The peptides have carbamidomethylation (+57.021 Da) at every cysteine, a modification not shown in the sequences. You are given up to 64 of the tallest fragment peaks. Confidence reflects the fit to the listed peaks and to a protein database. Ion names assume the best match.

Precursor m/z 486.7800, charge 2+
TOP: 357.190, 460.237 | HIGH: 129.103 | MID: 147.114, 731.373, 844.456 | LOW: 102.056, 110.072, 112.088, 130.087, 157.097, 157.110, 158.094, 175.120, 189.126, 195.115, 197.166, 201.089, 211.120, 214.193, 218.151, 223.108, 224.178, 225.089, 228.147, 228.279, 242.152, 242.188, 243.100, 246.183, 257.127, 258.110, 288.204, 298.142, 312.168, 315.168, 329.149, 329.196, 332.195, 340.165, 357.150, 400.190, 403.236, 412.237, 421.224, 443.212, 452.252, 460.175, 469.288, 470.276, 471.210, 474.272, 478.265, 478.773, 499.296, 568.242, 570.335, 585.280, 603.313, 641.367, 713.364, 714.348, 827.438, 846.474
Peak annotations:
imm E 102.06
y1-H2O 129.10
y1-NH3 130.09
y1 147.11
a2 214.19
y2 218.15
b2-H2O 224.18
b2 242.19
internal-AAN 257.13
y3-NH3 315.17
internal-QEA 329.15
y3 332.20
y7-H2O^2 357.19
y4 403.24
y5 474.27
p-NH3^2 478.27
b4 499.30
b5 570.34
y6 603.31
b6 641.37
y7-H2O 713.36
y7-NH3 714.35
y7 731.37
y8-NH3 827.44
y8 844.46
Best match: KIQEAANAK [high, 99%]
Modifications: none; Cleavages seen: 8 of 8; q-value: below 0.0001; Observed mass: 971.545 Da; Order taken from the database: none

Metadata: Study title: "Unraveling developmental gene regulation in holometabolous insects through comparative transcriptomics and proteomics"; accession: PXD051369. organism=Bombyx mori. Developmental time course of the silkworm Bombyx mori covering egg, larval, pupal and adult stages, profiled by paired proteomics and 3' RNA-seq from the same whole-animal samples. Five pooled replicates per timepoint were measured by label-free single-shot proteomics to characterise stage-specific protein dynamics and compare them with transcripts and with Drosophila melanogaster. Experimental condition: material: whole animal; time: egg, freshly laid (white); stage: egg. Digested with trypsin. The peptide ions were fragmented by HCD; the mass spectrometer was Orbitrap Exploris 480.